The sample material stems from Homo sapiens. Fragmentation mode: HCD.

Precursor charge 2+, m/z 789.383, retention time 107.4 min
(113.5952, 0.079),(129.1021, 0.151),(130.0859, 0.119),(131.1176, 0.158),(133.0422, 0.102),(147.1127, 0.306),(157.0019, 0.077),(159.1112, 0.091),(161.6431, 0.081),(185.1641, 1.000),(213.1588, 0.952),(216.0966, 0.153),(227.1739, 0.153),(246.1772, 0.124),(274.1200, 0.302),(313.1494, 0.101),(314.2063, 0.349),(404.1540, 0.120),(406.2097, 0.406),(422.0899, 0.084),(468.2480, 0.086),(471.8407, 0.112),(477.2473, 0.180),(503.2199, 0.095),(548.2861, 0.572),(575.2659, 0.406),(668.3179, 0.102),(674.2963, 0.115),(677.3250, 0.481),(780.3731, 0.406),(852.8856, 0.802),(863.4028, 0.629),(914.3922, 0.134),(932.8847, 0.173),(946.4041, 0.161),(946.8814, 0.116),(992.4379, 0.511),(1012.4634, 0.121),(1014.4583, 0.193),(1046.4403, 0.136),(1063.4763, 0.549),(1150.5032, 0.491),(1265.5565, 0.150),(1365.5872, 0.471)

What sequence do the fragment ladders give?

The 2+ precursor at m/z 789.383 corresponds to a neutral mass of 1576.751 Da.

The y series goes from the C-terminus, and its starting value is water plus a proton (19.018):
y1 147.1127: +128.0949 = K
y2 246.1772: +99.0645 = V
y3 406.2097: +160.0325 = C(+57.02)
y4 477.2473: +71.0376 = A
y5 548.2861: +71.0388 = A
y6 677.3250: +129.0389 = E
y7 863.4028: +186.0778 = W
y8 992.4379: +129.0351 = E
y9 1063.4763: +71.0384 = A
y10 1150.5032: +87.0269 = S
y12 1365.5872: +215.0840 = perhaps N + T, or Q + S (order unknown)
From the last y ion to the whole peptide (MH+): 212.17 = perhaps L/I + V (order unknown)

The b series goes from the N-terminus, and its starting value is a proton (1.007):
b2 213.1588: +212.1515 = perhaps L/I + V (order unknown)
b3 314.2063: +101.0475 = T

b 314.2063 plus y 1150.5032 differs from the neutral mass plus two protons by 114.06 = N

Reading, N- to C-terminus: (212.1515 Da)TNSAEWEAAC[+57.0215]VK (unresolved stretches are given as masses).

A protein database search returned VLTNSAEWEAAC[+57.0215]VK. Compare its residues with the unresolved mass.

VL weighs 212.152, for the gap of 212.1515.
Calculated mass 1576.756 Da; observed 1576.751 Da.

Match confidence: confident, 99%
Explained peaks: 147.11 y1, 246.18 y2, 406.21 y3, 477.25 y4, 548.29 y5, 677.33 y6, 863.40 y7, 992.44 y8, 1063.48 y9, 1150.50 y10, 1365.59 y12, 213.16 b2, 314.21 b3, 129.10 y1-H2O, 130.09 y1-NH3, 1046.44 y9-NH3, 674.30 y12-H2O++, 1012.46 b9-H2O, 185.16 a2, 780.37 parent-H2O++, 216.10 int. TN, 133.04 imm C(cam)